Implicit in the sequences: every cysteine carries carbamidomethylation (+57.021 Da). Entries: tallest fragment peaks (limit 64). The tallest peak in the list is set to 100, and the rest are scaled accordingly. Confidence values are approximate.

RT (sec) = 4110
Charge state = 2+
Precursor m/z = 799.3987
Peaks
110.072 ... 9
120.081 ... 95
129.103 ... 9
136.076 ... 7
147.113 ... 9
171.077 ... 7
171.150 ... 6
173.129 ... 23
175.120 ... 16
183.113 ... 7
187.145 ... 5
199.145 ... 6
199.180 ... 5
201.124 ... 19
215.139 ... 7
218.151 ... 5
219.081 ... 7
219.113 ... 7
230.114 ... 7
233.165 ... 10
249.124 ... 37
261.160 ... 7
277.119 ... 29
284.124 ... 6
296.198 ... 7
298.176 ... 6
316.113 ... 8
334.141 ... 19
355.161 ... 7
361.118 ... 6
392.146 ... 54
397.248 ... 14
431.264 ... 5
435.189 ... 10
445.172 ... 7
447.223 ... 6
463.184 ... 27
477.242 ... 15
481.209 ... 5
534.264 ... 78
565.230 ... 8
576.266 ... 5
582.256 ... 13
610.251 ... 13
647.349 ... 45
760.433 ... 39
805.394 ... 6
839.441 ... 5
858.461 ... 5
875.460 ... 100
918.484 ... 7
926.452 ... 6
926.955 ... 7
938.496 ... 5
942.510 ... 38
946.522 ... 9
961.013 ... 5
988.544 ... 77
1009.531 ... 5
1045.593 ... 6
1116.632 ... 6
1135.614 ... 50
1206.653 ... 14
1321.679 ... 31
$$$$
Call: FEDAFIDLLGGGSTR
Match confidence: very high, 99%
Close rivals: none in contention
Molecular formula: C71H108N18O24; Mass error: +2.8 ppm; Intensity explained: 72%
Identified fragments: 175.120 -> y1 +R | 477.242 -> y5 | 534.264 -> y6 +G | 647.349 -> y7 +L | 760.433 -> y8 +L | 875.460 -> y9 +D | 988.544 -> y10 +I | 1135.614 -> y11 +F | 1206.653 -> y12 +A | 1321.679 -> y13 +D | 277.119 -> b2 +FE | 392.146 -> b3 +D | 463.184 -> b4 +A | 610.251 -> b5 +F | 445.172 -> b4-H2O | 249.124 -> a2 | 435.189 -> a4 | 582.256 -> a5 | 219.113 -> AF internal | 233.165 -> FI-CO internal | 261.160 -> FI internal | 316.113 -> EDA internal | 334.141 -> DAF internal | 447.223 -> DAFI internal | 120.081 -> immonium F

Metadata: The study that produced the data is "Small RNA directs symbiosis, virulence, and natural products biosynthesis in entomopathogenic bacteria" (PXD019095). Organism(s): Photorhabdus laumondii. The digestion used trypsin. Spectra were acquired on Q Exactive.